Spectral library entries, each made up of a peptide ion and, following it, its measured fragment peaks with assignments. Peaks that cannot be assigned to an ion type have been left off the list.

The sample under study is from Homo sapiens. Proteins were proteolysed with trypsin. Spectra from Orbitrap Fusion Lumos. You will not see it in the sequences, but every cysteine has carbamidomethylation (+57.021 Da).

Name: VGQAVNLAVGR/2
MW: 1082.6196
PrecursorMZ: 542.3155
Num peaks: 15
129.102 111 a(2)+
175.119 198 y(1)+
200.102 106 int. QA
232.140 214 y(2)+
257.125 158 int. GQA
285.155 409 b(3)+
328.198 109 a(4)+
331.209 140 y(3)+
356.192 321 b(4)+
402.246 420 y(4)+
515.329 185 y(5)+
629.373 928 y(6)+
728.442 844 y(7)+
799.478 999 y(8)+
984.557 320 y(10)+
P(correct): 0.99

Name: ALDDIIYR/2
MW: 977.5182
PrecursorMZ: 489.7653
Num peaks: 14
136.075 70 imm. Y
157.133 619 a(2)+
175.119 159 y(1)+
185.128 204 b(2)+
201.123 100 int. LD-CO
229.117 57 int. LD
300.156 70 b(3)+
338.182 82 y(2)+
344.146 83 int. LDD
415.185 50 b(4)+
451.266 198 y(3)+
564.352 302 y(4)+
679.377 305 y(5)+
794.404 999 y(6)+
P(correct): 0.99